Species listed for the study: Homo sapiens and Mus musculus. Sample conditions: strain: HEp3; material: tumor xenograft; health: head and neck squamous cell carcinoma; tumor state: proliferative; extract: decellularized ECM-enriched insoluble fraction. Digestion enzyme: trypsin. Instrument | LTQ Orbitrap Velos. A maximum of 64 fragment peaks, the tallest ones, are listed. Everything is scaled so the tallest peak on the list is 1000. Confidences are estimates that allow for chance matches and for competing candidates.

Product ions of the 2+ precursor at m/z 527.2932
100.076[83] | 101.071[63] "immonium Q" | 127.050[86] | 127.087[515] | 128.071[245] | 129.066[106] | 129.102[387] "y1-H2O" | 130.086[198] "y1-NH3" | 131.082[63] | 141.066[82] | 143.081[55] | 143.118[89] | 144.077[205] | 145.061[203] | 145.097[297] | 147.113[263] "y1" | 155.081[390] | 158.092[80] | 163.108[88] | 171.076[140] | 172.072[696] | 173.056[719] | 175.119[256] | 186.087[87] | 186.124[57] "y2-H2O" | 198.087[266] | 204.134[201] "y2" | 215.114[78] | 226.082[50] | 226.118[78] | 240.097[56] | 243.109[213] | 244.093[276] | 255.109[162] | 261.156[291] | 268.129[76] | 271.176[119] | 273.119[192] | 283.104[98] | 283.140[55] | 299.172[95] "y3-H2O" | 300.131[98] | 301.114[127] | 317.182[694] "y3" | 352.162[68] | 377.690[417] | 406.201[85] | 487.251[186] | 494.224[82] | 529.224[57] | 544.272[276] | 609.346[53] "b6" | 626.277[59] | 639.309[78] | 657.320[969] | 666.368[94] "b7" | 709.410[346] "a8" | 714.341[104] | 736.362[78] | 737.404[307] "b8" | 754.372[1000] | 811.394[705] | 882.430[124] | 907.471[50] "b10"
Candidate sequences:
1) GRLGPQGAP[Oxidation]GK [0.40]
2) none of these [0.60]